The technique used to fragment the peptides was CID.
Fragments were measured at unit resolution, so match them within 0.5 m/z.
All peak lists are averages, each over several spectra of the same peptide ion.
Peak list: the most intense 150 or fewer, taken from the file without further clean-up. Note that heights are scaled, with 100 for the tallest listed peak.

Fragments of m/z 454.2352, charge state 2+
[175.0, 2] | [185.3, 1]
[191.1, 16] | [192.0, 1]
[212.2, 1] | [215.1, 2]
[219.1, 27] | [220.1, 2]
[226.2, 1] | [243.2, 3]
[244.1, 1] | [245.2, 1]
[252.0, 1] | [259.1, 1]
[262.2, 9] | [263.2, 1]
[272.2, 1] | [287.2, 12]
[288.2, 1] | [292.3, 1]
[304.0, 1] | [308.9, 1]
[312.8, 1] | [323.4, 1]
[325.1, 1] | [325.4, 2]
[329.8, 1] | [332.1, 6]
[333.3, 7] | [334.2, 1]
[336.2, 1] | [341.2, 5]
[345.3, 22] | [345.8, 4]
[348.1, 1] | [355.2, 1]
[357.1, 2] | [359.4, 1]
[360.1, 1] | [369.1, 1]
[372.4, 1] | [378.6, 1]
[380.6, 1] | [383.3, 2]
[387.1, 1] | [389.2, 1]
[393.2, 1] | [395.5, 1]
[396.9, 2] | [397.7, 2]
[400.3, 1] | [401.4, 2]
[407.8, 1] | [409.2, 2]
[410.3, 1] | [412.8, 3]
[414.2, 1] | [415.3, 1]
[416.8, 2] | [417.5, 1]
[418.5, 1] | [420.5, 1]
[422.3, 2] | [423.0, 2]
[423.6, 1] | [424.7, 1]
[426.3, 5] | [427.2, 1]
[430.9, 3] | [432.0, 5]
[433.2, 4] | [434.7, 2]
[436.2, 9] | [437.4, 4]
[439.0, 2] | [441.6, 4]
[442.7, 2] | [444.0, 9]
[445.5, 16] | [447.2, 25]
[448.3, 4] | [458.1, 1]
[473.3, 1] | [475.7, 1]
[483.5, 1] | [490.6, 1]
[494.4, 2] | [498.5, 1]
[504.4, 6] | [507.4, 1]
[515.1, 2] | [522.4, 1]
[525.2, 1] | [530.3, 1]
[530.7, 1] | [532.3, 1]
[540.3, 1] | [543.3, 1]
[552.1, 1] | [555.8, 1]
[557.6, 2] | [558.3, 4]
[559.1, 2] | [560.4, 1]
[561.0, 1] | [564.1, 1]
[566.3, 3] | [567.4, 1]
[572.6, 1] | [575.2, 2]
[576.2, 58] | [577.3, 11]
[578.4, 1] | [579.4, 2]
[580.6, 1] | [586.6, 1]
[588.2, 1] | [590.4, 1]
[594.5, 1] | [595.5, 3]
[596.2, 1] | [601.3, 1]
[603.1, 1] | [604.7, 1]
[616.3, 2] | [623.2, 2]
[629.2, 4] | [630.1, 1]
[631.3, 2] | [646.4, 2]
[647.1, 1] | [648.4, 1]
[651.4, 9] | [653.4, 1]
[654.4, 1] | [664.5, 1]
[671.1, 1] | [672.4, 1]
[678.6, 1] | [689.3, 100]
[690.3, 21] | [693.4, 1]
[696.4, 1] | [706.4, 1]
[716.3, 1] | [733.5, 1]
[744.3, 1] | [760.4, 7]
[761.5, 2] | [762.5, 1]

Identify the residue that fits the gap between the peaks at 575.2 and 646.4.
The separation is 71.2, consistent with alanine (A) at residue mass 71.0.

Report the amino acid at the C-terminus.
R = arginine.

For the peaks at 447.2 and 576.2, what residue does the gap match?
The gap equals 129.0 and corresponds to glutamate (E), which has a residue mass of 129.0.

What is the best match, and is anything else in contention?
FAIENASR - 99%

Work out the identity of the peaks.
y1 at 175.0 | a2 at 191.1 | b2 at 219.1 | y2 at 262.2 | b3 at 332.1 | y3 at 333.3 | y6²⁺ at 345.3 | precursor-H2O²⁺ at 445.5 | y4 at 447.2 | y4 M+1 at 448.3 | b5 at 575.2 | y5 at 576.2 | y5 M+1 at 577.3 | b6-NH3 at 629.2 | b6-NH3 M+1 at 630.1 | b6 at 646.4 | y6 at 689.3 | y6 M+1 at 690.3 | y7 at 760.4 | y7 M+1 at 761.5